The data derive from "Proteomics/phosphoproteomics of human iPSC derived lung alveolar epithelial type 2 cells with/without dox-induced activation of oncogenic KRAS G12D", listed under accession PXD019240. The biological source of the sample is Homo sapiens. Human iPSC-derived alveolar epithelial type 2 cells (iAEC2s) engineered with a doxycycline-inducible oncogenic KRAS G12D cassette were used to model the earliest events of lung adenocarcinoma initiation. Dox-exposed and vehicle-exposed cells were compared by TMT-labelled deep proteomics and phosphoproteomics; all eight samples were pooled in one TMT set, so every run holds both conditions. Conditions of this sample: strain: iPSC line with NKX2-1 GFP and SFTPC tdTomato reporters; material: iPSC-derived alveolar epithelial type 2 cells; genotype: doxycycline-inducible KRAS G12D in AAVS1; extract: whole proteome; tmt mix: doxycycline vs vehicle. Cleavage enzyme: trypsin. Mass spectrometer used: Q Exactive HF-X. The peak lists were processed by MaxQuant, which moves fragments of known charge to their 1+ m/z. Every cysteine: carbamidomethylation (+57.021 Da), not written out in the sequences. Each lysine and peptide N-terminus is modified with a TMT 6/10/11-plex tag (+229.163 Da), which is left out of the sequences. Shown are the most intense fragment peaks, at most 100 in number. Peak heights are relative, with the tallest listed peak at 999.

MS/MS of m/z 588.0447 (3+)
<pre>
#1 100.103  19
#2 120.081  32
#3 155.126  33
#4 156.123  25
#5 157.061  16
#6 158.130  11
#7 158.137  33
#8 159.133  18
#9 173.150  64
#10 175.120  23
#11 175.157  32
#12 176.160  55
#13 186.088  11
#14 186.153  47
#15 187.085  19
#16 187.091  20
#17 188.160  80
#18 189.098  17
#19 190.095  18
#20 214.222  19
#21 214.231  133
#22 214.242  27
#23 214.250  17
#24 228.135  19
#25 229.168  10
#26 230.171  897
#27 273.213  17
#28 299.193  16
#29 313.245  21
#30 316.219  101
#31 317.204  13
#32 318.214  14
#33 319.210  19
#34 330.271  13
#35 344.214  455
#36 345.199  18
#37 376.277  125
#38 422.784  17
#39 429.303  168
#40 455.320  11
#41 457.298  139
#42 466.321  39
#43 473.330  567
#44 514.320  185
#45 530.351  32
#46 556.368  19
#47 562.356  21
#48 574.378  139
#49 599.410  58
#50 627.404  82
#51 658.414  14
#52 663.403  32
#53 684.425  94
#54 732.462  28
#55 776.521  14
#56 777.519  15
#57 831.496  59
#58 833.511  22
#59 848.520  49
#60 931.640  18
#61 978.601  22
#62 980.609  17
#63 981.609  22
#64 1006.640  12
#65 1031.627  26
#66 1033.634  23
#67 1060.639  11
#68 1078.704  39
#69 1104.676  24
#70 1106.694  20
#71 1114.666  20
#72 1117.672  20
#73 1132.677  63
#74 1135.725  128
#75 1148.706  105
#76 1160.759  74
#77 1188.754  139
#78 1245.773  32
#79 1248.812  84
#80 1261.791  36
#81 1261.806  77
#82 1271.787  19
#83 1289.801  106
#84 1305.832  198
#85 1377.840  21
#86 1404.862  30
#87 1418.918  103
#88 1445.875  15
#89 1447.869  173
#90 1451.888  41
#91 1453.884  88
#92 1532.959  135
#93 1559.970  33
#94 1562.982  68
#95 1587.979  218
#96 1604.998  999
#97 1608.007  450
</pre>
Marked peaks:
m/z 376.277: y1
m/z 473.330: y2
m/z 574.378: y3
m/z 931.640: y4
m/z 466.321: y4++
m/z 1078.704: y5
m/z 1135.725: y6
m/z 1248.812: y7
m/z 1305.832: y8
m/z 1418.918: y9
m/z 344.214: b1
m/z 457.298: b2
m/z 514.320: b3
m/z 627.404: b4
m/z 684.425: b5
m/z 831.496: b6
m/z 1188.754: b7
m/z 1289.801: b8
m/z 455.320: y2-H2O
m/z 556.368: y3-H2O
m/z 1271.787: b8-H2O
m/z 316.219: a1
m/z 429.303: a2
m/z 599.410: a4
m/z 1160.759: a7
m/z 1261.806: a8
m/z 228.135: internal-GLG
m/z 562.356: internal-GFK
m/z 663.403: internal-GFKT
m/z 120.081: imm(F)
m/z 230.171: tag ion
Possible identities: {"NIGLGFKTPK": "secure, 99%"}
Calculated mass: 1761.1121 Da
Error: +0.1 ppm
Explained intensity: 53%
Organism: Homo sapiens